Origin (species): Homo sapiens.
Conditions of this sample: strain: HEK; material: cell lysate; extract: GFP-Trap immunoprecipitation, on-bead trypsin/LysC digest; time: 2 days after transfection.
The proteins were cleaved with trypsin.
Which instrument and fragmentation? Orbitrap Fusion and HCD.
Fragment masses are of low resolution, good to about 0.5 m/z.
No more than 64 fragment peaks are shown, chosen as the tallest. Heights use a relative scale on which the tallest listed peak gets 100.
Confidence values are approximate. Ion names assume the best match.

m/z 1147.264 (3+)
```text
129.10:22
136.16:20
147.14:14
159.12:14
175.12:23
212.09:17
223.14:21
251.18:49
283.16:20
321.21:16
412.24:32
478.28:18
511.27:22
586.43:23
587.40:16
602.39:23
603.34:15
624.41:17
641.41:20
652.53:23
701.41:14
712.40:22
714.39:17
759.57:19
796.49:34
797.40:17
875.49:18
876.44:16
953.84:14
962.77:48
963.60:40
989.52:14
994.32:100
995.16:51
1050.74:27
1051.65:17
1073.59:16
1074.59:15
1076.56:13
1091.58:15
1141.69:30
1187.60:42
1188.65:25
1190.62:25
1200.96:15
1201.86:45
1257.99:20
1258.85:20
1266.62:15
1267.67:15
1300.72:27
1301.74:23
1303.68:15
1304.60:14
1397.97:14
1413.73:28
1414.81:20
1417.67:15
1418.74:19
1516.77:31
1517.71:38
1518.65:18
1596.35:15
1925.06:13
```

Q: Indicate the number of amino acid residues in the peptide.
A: Its length is 29 residues.

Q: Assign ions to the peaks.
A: 175.12 = y1; 602.39 = y4; 1073.59 = y8; 1187.60 = y9; 1300.72 = y10; 1413.73 = y11; 962.77 = y16^2; 251.18 = b2; 478.28 = b4; 641.41 = b5; 321.21 = b5^2; 712.40 = b6; 875.49 = b7; 989.52 = b8; 1076.56 = b9; 1190.62 = b10; 1303.68 = b11; 652.53 = b11^2; 1417.67 = b12; 1516.77 = b13; 624.41 = b5-17; 223.14 = a2; 136.16 = immonium Y; 159.12 = immonium W; 1188.65 = y9+i; 1301.74 = y10+i; 1304.60 = b11+i; 1414.81 = y11+i

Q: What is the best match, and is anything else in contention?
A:
#1 HLLNYAYNSNINVPNAEVLLNNEIDWLKR | very high

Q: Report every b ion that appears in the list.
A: b2, b4, b5, b6, b7, b8, b9, b10, b11, b12 and b13.